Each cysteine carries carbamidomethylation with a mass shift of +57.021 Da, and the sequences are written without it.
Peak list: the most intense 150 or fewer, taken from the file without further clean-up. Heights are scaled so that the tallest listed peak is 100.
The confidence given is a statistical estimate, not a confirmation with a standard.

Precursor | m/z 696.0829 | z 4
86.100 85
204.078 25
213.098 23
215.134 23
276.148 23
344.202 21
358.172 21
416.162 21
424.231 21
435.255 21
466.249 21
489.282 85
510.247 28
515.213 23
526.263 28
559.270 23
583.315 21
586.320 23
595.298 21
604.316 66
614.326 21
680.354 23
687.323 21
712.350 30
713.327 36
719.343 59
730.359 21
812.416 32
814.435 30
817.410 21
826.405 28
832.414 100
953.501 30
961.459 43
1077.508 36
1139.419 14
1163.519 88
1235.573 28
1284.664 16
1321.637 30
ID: QTVSQWLQTLSGMSASDELDDSQVR [good, 90%]
Monoisotopic mass: 2780.2923 Da
Precursor mass error: +3.7 ppm
Share of listed intensity explained: 52%
Protein match: Vacuolar protein sorting-associated protein 28 homolog (VPS28, Q9UK41)
Position in protein: 178-202
Neutral mass: 2780.302 Da
Explained peaks: imm(L/I) at 86.100 | y4 at 489.282 | b5-H2O at 526.263 | y5 at 604.316 | b6-H2O at 712.350 | b6-NH3 at 713.327 | y6 at 719.343 | b6 at 730.359 | b7-NH3 at 826.405 | y7 at 832.414 | b8-H2O at 953.501 | y8 at 961.459 | y10 at 1163.519

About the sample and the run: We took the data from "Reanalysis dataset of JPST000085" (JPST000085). The sample was prepared from Homo sapiens. Sample conditions: strain: 585A1 induced pluripotent stem cell line; material: cells. The peptides result from digestion with trypsin. Data were collected on TripleTOF 5600.